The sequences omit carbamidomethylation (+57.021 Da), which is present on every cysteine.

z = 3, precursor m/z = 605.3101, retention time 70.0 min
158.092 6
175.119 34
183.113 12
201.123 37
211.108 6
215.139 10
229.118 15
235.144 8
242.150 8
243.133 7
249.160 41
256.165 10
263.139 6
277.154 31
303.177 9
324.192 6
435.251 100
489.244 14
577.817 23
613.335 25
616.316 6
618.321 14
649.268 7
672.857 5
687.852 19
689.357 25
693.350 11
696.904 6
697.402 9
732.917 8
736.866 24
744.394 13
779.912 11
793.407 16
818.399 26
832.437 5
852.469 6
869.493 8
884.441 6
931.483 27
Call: EVLSCAGIDPNERVVR
P(correct): 0.90
Next best: none found
Modifications: only the fixed ones | Chemical formula: C75H128N24O26S | Bond coverage: 7 of 15 | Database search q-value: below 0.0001 | From protein: Elongation factor P (SPO1243, Q5LU16) | Protein positions: 132-147 | Protein's organism: Ruegeria pomeroyi | Neutral mass: 1812.908 Da | Stretches of unproven order: E1-V2, G7-D9, P10-V15
Fragment matches: y1-17 158.092, y1 175.119, a2 201.123, b2-18 211.108, b2 229.118, AGI internal 242.150, b3-18 324.192, y7^2 435.251, y10^2 577.817, y11^2 613.335, y12^2 693.350, y13^2 736.866, y14^2 793.407, y7-17 852.469, y7 869.493
Probably mixed in: IYIEAGSGIER/2 at m/z 604.32, with b2 277.154, y6 618.321, y7 689.357, y8 818.399, y9 931.483

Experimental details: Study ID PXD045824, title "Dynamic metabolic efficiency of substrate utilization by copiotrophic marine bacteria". The study covers Alteromonas macleodii and Ruegeria pomeroyi DSS-3. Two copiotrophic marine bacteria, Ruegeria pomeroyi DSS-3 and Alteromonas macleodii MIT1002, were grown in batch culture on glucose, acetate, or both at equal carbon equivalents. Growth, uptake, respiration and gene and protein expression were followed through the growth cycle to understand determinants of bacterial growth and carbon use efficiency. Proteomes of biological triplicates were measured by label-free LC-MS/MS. Recorded for this sample: strain: DSS-3; material: cells; medium: glucose + acetate. The protease used was trypsin. The spectra were recorded on Orbitrap Fusion.